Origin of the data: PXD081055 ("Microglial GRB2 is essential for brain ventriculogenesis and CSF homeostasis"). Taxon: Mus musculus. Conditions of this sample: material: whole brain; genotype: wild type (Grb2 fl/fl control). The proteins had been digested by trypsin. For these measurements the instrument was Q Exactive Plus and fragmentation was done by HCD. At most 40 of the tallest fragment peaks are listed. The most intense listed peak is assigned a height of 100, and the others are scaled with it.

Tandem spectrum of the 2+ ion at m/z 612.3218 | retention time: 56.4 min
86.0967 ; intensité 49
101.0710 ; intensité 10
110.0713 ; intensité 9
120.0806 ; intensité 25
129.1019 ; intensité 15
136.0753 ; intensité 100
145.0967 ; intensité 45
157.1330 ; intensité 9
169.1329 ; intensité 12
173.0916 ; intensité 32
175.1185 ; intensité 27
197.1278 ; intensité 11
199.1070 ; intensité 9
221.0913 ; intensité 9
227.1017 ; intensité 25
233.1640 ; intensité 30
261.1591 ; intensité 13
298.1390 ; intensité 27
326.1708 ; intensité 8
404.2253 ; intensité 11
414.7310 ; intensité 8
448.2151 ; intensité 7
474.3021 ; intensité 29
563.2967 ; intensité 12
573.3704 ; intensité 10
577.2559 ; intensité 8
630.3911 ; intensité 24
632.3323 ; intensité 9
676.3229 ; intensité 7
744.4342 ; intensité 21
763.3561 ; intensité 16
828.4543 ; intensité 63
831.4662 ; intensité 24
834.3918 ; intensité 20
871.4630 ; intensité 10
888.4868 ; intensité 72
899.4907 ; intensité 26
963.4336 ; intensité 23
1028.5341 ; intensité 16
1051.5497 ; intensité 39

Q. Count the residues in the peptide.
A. Residue count: 12.

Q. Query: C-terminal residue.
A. R (arginine).

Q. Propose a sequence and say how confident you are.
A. TAYGSNGVSVLR
Chance of being right: 99%

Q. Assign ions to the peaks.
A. immonium Y at 136.0753; y9 at 888.4868; immonium L/I at 86.0967; a2 at 145.0967; y10 at 1051.5497; b2 at 173.0916; y4 at 474.3021; y1 at 175.1185; y8 at 831.4662; y6 at 630.3911; y7 at 744.4342; y5 at 573.3704; y9-NH3 at 871.4630; internal YG at 221.0913

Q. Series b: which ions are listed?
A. b2.

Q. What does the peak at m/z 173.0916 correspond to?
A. mz=173.0916; ion=b2; description=the first 2 residues (TA), charge 1+

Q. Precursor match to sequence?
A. The mass error is -1.3 ppm, as the calculated m/z is 612.3226.

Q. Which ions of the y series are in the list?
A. y1, y4, y5, y6, y7, y8, y9 and y10.